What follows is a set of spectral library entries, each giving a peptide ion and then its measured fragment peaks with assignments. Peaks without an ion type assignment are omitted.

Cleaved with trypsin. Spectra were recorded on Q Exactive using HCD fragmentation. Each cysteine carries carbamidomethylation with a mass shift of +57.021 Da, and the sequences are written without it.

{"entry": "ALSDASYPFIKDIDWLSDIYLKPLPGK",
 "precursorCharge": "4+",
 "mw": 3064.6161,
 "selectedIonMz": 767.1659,
 "Mz": [245.1300,256.0945,272.1626,274.1049,301.1888,302.1152,316.1519,339.2416,361.1375,387.1888,458.2896,511.3269,514.8312,615.8611,639.4219,672.4028,752.5071,762.9149,763.1625,765.4443,786.7802,841.1331,841.4697,870.1450,893.8227,915.5710,932.1669,937.0172,961.1777,961.5114,1001.0638,1028.6566,1057.6002,1143.6851,1179.6664,1230.7163,1304.7119,1343.8008],
 "I": [0.083,0.089,0.133,0.218,0.880,0.087,0.132,0.089,0.141,0.085,0.158,0.532,0.163,0.192,0.407,0.103,0.431,0.120,0.075,0.126,0.452,0.118,0.204,0.226,0.230,0.764,0.136,0.097,0.511,1.000,0.164,0.178,0.074,0.198,0.530,0.694,0.073,0.133],
 "annotation": ["int PF","int SDA-18","b_3","int SDA","y_3","int DW","int LSD","int LKP","int SDAS","b_4","y_8^2+","y_5","y_9^2+","y_11^2+","y_6","y_12^2+","y_7","precursor-17^4+","precursor-17^4+ iso1","y_13^2+","y_20^3+","y_21^3+","y_21^3+ iso1","y_22^3+","y_23^3+","y_8","y_24^3+","y_16^2+","y_25^3+","y_25^3+ iso1","y_17^2+","y_9","y_18^2+","y_10","y_20^2+","y_11","y_22^2+","y_12"]}
Confidence: high